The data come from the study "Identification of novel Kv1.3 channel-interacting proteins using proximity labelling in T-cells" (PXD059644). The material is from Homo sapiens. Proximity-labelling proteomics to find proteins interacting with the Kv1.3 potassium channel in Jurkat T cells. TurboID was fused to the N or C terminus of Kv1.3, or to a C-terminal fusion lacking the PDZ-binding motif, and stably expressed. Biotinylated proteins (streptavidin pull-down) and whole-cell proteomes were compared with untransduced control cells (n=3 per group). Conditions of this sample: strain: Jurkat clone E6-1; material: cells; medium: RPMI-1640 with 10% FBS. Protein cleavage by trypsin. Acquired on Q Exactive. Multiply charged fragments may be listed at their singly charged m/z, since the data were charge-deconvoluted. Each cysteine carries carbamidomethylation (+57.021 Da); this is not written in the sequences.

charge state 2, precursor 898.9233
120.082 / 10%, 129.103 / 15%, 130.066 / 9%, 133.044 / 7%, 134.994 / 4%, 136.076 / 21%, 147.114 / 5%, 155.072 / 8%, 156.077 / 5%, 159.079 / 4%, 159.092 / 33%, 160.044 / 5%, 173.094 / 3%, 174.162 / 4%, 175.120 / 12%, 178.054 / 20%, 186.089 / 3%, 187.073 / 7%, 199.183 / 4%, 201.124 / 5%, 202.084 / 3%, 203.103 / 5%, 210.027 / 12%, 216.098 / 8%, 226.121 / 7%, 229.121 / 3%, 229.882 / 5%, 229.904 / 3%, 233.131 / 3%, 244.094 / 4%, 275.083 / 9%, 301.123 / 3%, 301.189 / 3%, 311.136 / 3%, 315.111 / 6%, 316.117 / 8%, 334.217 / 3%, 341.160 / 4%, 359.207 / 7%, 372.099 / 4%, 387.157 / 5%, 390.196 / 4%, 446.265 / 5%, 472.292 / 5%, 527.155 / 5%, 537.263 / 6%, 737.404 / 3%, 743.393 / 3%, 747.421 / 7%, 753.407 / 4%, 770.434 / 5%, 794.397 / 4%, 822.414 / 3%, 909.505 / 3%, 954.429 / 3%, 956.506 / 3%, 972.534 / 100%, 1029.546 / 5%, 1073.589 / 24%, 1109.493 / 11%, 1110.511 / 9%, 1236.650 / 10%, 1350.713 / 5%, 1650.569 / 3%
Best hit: ATCNNYTPQFQLRPS [99%]
Modifications: only the fixed ones; Molecular formula: C77H117N23O25S; Calculated mass: 1795.8312 Da; Precursor mass error: +0.5 ppm; Bonds covered: 8 of 14; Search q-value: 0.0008; Protein: Keratinocyte proline-rich protein (KPRP, Q5T749); Specificity: one end was not made by the enzyme; Stretches of unproven order: A1-T2, C3-N5, P8-Q9, F10-Q11, P14-S15
Peaks accounted for: {"F immonium": 120.082, "C(cam) immonium": 133.044, "Y immonium": 136.076, "b2": 173.094, "y2": 203.103, "b3-H2O": 315.111, "y3": 359.207, "y4": 472.292, "y6": 747.421, "internal PQFQLR": 770.434, "y8": 972.534, "y9": 1073.589, "y10": 1236.650}